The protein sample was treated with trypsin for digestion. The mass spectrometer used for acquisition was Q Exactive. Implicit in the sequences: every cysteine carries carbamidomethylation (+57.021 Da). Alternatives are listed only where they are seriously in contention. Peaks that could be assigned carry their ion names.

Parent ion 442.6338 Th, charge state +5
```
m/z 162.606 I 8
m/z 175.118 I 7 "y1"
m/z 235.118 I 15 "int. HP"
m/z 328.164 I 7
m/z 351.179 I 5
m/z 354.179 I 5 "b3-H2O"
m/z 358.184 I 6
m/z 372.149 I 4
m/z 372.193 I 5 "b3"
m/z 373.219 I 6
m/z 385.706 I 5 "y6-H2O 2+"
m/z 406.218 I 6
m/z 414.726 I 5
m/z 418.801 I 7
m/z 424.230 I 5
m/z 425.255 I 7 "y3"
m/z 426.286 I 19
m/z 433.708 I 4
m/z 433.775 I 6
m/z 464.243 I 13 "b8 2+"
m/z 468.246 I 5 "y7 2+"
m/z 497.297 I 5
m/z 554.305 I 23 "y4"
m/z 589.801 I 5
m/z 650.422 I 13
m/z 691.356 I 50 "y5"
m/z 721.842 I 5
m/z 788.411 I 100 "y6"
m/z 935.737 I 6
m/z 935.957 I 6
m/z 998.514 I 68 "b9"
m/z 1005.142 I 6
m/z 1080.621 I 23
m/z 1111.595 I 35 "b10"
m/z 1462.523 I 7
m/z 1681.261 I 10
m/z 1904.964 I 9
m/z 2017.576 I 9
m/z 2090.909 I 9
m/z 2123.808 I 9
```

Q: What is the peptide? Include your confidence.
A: NKEHPHLAALYFPHELHR (99%)

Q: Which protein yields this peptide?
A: heme oxygenase (biliverdin-producing) (LOC113051676, A0A6P6KII8, Carassius auratus), residues 105 to 122.

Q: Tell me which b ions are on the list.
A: b3, b8, b9 and b10.

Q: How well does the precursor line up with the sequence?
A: theoretical_mz=442.6341; error=-0.7 ppm.